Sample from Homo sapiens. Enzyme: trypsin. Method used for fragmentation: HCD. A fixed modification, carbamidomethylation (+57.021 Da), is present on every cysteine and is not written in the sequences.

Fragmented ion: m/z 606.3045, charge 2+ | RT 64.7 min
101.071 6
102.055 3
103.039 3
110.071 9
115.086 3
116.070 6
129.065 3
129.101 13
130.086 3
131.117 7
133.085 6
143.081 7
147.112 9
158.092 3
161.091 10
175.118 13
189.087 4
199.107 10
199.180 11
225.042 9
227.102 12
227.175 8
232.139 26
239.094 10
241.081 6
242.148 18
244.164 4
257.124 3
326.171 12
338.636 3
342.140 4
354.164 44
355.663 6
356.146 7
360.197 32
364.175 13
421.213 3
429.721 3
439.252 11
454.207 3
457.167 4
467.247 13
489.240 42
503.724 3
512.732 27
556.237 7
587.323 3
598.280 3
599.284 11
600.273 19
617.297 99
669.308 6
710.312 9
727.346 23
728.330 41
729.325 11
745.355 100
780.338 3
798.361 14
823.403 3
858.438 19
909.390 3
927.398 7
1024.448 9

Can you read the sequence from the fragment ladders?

The precursor's neutral mass is 1210.594 Da, given m/z 606.3045 and charge 2+.

Stepping through the y ions from the C-terminus, beginning from water plus a proton (19.018):
y1 175.118: +156.100 = R
y2 232.139: +57.021 = G
y3 360.197: +128.058 = Q
y4 489.240: +129.043 = E
y5 617.297: +128.057 = Q
y6 745.355: +128.058 = Q
y7 858.438: +113.083 = L/I
The whole peptide (MH+) lies 353.16 above the last y ion, matching an open gap

b fragments, read from the N-terminus, starting with one proton (1.007):
b? 241.081: +240.074 = an open gap
b? 354.164: +113.083 = L/I
b? 467.247: +113.083 = L/I

Putting the steps together: (240.074 Da)LLQQEQGR. This is not a full sequence. L = Leu or Ile.

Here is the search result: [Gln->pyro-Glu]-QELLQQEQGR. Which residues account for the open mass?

240.074 Da is [Gln->pyro-Glu]-QE, whose residues add up to 240.075.
Peptide mass: 1210.594 Da (calculated).

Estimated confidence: firm, 99%
Marked peaks: 101.07 Q immonium; 102.06 E immonium; 158.09 y1-NH3; 175.12 y1; 199.18 internal LL-CO; 227.18 internal LL; 232.14 y2; 241.08 b2; 242.15 internal LQ; 257.12 internal QQ; 326.17 a3; 354.16 b3; 360.20 y3; 364.18 y6-H2O²⁺; 421.21 y7-NH3²⁺; 429.72 y7²⁺; 439.25 a4; 467.25 b4; 489.24 y4; 599.28 y5-H2O; 600.27 y5-NH3; 617.30 y5; 727.35 y6-H2O; 728.33 y6-NH3; 745.36 y6; 858.44 y7